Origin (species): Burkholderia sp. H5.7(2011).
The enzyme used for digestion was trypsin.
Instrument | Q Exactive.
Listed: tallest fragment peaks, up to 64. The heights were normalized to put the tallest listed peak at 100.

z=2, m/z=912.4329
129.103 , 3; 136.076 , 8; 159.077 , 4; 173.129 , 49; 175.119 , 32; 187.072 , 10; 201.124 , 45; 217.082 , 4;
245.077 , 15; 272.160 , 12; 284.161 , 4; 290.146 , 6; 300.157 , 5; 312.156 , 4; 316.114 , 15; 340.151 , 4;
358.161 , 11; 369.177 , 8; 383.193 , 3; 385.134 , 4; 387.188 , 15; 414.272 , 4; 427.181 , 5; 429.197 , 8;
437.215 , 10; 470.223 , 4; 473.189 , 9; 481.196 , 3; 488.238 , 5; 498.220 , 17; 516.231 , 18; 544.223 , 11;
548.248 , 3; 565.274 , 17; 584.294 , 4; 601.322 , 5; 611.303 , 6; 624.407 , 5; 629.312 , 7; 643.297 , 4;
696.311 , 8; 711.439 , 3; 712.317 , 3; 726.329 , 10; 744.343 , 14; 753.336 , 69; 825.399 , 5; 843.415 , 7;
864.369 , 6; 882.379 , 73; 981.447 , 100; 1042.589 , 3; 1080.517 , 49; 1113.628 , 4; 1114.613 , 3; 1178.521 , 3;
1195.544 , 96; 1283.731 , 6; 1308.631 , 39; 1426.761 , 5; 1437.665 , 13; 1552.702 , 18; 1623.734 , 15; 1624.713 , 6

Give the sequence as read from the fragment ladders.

The precursor ion at m/z 912.4329 carries charge 2+, so its neutral mass is 1822.851 Da.

Reading from the C-terminal end, the y series starts at water plus a proton (19.018):
y1 175.119: +156.101 = R
y2 290.146: +115.027 = D
y3 437.215: +147.069 = F
y4 565.274: +128.059 = Q
y5 696.311: +131.037 = M
y6 753.336: +57.025 = G
y7 882.379: +129.043 = E
y8 981.447: +99.068 = V
y9 1080.517: +99.070 = V
y10 1195.544: +115.027 = D
y11 1308.631: +113.087 = L/I
y12 1437.665: +129.034 = E
y13 1552.702: +115.037 = D
y14 1623.734: +71.032 = A
Going from the last y ion to the whole peptide (MH+): 200.12 = possibly L/I + S, or T + V (order not shown)

For the b series, read from the N-terminus and start from a proton (1.007):
b2 201.124: +200.117 = possibly L/I + S, or T + V (order not shown)
b3 272.160: +71.036 = A
b4 387.188: +115.028 = D
b5 516.231: +129.043 = E
b6 629.312: +113.081 = L/I
b7 744.343: +115.031 = D
b8 843.415: +99.072 = V

Result: [200.117 Da]ADELDVVEGMQFDR, incomplete where a mass is shown. L stands for leucine or isoleucine, which have the same mass.

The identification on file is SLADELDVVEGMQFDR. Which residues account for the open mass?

The gap of 200.117 is SL, calculated 200.116.
Its calculated mass is 1822.841 Da, and the precursor gives 1822.851.

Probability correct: 99%
Matched peaks:
| m/z | ion |
|---|---|
| 159.077 | internal-AD-CO |
| 173.129 | a2 |
| 175.119 | y1 |
| 187.072 | internal-AD |
| 201.124 | b2 |
| 217.082 | internal-DE-CO |
| 245.077 | internal-DE |
| 272.160 | b3 |
| 290.146 | y2 |
| 300.157 | internal-LAD |
| 316.114 | internal-ADE |
| 340.151 | internal-DEL-H2O |
| 358.161 | internal-DEL |
| 369.177 | b4-H2O |
| 387.188 | b4 |
| 429.197 | internal-LADE |
| 437.215 | y3 |
| 473.189 | internal-DELD |
| 488.238 | a5 |
| 498.220 | b5-H2O |
| 516.231 | b5 |
| 548.248 | y4-NH3 |
| 565.274 | y4 |
| 601.322 | a6 |
| 611.303 | b6-H2O |
| 629.312 | b6 |
| 696.311 | y5 |
| 726.329 | b7-H2O |
| 744.343 | b7 |
| 753.336 | y6 |
| 825.399 | b8-H2O |
| 843.415 | b8 |
| 864.369 | y7-H2O |
| 882.379 | y7 |
| 981.447 | y8 |
| 1080.517 | y9 |
| 1178.521 | y10-NH3 |
| 1195.544 | y10 |
| 1308.631 | y11 |
| 1437.665 | y12 |
| 1552.702 | y13 |
| 1623.734 | y14 |